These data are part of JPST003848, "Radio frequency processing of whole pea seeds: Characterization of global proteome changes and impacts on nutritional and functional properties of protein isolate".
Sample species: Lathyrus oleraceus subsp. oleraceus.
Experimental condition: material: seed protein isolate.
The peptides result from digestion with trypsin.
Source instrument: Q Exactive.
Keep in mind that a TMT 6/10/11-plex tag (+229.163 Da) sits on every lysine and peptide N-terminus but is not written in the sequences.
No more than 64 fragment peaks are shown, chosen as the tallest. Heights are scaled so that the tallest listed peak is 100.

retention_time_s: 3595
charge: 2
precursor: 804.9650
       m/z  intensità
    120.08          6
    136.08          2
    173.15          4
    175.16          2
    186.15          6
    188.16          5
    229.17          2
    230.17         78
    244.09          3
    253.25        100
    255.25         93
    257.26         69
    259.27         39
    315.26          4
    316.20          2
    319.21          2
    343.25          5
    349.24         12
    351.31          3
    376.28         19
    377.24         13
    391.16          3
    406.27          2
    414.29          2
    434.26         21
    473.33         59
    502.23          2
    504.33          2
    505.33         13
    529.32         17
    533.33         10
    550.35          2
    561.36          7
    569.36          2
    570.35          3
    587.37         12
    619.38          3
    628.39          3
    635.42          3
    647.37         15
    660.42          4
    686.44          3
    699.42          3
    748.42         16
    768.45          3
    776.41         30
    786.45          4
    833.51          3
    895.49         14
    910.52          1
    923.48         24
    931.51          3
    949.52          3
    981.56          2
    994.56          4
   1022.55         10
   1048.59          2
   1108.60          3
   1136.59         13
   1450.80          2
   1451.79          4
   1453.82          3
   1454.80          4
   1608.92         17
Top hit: FGVNEFVNPK
Probability correct: 0.99
PTMs: only the fixed ones | Theoretical neutral mass: 1607.9077 Da | Precursor error: +4.8 ppm | Share of listed intensity explained: 49% | Order not fixed by the main ion series: none
Peak annotations: y1 = 376.28, y2 = 473.33, y3 = 587.37, y4 = 686.44, y5 = 833.51, b1 = 377.24, b2 = 434.26, b3 = 533.33, b4 = 647.37, b5 = 776.41, b6 = 923.48, b7 = 1022.55, b8 = 1136.59, y3-H2O = 569.36, y3-NH3 = 570.35, a1 = 349.24, a2 = 406.27, a3 = 505.33, a4 = 619.38, a5 = 748.42, a6 = 895.49, a7 = 994.56, a8 = 1108.60, prec = 1608.92, int. NEF = 391.16, imm F = 120.08, cleaved tag = 230.17